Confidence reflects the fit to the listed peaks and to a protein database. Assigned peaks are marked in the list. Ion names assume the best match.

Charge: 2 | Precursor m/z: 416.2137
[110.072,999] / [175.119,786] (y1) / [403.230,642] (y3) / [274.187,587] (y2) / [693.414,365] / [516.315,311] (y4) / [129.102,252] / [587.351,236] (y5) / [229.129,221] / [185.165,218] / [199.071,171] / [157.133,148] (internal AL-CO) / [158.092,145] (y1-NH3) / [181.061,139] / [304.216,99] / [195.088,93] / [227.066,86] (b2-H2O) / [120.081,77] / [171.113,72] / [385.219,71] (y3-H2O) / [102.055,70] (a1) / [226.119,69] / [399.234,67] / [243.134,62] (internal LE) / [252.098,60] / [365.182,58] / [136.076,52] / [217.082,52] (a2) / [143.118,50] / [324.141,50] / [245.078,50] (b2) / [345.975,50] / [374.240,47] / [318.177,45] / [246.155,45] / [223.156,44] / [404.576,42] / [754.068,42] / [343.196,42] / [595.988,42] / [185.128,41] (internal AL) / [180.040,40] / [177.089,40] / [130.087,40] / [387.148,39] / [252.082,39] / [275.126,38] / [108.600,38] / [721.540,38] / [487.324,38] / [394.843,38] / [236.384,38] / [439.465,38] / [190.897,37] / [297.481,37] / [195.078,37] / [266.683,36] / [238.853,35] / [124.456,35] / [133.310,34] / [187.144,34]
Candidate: EDALEVR, almost certain, 99%
Precursor error: -0.7 ppm
Explained intensity: 44%
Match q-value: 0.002
From protein: Unconventional myosin-Ic (MYO1C, O00159)
Position in protein: 727-733
Protein's organism: Homo sapiens
Order taken from the database: E1-D2

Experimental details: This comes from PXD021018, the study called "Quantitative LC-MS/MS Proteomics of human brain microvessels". The specimen is from Homo sapiens. Conditions of this sample: material: brain microvessels; extract: tryptic peptides (FASP). Digestion enzyme: trypsin. Instrument and fragmentation method: Q Exactive HF, HCD.